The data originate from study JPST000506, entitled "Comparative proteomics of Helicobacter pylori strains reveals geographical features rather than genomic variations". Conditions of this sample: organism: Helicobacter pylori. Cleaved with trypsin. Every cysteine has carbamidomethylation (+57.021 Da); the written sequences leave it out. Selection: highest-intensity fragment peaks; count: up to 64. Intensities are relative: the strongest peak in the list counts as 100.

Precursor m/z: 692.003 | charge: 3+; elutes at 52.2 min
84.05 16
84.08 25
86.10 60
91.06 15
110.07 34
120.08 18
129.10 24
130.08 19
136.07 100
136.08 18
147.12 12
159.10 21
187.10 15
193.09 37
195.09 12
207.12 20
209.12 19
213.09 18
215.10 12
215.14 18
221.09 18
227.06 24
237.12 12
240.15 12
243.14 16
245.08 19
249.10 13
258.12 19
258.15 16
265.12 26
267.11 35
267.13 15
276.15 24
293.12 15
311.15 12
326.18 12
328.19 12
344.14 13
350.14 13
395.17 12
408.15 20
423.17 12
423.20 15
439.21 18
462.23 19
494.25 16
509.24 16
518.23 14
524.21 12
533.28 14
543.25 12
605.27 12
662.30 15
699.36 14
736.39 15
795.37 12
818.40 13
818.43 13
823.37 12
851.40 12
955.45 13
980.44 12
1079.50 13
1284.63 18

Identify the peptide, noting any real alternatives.
LGYEDVLEAEHGVEAWEK - firm

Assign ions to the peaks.
ion	m/z
y1	147.12
y2	276.15
y3	462.23
y4	533.28
y4 2+	267.13
y5	662.30
y7	818.40
y8	955.45
y11	1284.63
y12 2+	699.36
y1-H2O	129.10
y1-NH3	130.08
y2-H2O	258.15
y4-H2O 2+	258.12
internal-DVL	328.19
internal-EDV	344.14
internal-GYE	350.14
internal-AEHG	395.17
internal-EHGV	423.20
immonium E-H2O	84.05
immonium K-NH3	84.08
immonium L/I	86.10
immonium H	110.07
immonium Y	136.07